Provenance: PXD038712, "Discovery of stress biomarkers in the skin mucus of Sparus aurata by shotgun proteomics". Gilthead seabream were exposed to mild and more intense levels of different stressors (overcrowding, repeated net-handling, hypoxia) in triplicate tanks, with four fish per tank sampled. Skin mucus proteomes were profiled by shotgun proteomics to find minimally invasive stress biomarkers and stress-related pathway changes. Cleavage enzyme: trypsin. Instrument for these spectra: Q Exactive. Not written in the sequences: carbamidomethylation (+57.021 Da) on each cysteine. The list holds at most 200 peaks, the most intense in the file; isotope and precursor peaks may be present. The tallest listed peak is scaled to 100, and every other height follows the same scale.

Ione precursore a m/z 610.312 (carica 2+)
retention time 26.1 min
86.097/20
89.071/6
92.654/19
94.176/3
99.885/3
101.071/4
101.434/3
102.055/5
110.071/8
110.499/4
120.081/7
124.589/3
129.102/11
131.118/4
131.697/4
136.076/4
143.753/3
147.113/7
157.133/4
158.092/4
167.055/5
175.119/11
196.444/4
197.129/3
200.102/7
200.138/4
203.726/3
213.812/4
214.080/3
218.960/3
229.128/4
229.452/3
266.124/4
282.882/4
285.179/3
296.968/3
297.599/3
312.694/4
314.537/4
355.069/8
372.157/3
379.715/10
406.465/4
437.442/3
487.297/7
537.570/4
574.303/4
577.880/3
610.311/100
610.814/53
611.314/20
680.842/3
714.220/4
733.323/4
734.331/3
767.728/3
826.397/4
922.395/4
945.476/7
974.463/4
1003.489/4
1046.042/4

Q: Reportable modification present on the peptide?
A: No reportable modification.

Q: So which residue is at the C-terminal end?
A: Arginine, i.e. R.

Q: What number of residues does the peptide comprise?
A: Number of residues: 10.

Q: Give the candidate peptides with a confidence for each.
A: AQFDRDLQAR
Certainty: 0.98

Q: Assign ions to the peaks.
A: imm(L/I) at 86.097 | imm(Q) at 101.071 | imm(F) at 120.081 | y1-NH3 at 158.092 | y1 at 175.119 | b2 at 200.102 | y2-NH3 at 229.128 | y6++ at 379.715 | y4 at 487.297 | p++ at 610.311 | p++ isotope at 610.814 | p++ 2nd isotope at 611.314 | b6 at 733.323 | b6 isotope at 734.331 | b8 at 974.463 | y8-NH3 at 1003.489

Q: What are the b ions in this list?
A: b2, b6 and b8.

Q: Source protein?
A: Myosin, heavy chain 10, non-muscle (LOC115583506, A0A671TI80), residues 1604 to 1613; the same sequence is also encoded elsewhere (other genes: 1).

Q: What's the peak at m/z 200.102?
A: m/z 200.102 represents b2, namely the first 2 residues (AQ), charge 1+.